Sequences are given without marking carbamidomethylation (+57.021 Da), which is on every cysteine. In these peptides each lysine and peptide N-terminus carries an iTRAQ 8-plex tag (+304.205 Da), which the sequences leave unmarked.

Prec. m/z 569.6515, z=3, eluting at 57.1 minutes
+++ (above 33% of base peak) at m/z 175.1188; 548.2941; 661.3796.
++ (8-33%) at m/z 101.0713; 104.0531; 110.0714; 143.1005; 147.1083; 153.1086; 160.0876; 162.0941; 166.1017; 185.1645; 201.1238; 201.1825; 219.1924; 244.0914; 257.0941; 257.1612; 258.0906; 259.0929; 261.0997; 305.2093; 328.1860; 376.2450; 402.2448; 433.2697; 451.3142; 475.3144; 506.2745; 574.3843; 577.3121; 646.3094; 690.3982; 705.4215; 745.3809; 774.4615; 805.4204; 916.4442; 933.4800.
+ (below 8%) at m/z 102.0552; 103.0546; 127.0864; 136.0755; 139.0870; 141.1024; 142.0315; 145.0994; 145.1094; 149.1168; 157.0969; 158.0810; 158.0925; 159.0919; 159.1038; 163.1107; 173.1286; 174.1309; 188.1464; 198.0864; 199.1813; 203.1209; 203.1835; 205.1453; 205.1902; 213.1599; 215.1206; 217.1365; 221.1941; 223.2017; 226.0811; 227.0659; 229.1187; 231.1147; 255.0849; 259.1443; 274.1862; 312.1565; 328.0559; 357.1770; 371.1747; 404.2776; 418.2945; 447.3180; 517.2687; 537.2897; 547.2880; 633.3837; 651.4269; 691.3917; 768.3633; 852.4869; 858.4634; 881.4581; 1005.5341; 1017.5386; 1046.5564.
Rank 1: QDIIQDLATMVR
Match probability: 99%
Modifications: only the fixed ones
Elemental formula: C66[13C]7H127N20[15N]O23S
Theoretical neutral mass: 1705.9340 Da
Backbone bonds with an ion: 11 of 11
Protein match: Argonaute (C9V4A2)
Residues: 426-437
Species: Ctenopharyngodon idella
Neutral mass: 1705.933 Da
Order taken from the database: none
Peak annotations:
101.0713 Q immonium
104.0531 M immonium
158.0925 y1-NH3
175.1188 y1
203.1209 y3++
257.1612 y2-NH3
274.1862 y2
305.2093 cleaved tag
357.1770 IQD internal
433.2697 b1
506.2745 y4
548.2941 b2
577.3121 y5
633.3837 a3
661.3796 b3
690.3982 y6
774.4615 b4
805.4204 y7
916.4442 y8-NH3
933.4800 y8
1017.5386 b6
1046.5564 y9

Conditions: enzyme=trypsin. The spectra were recorded on Q Exactive.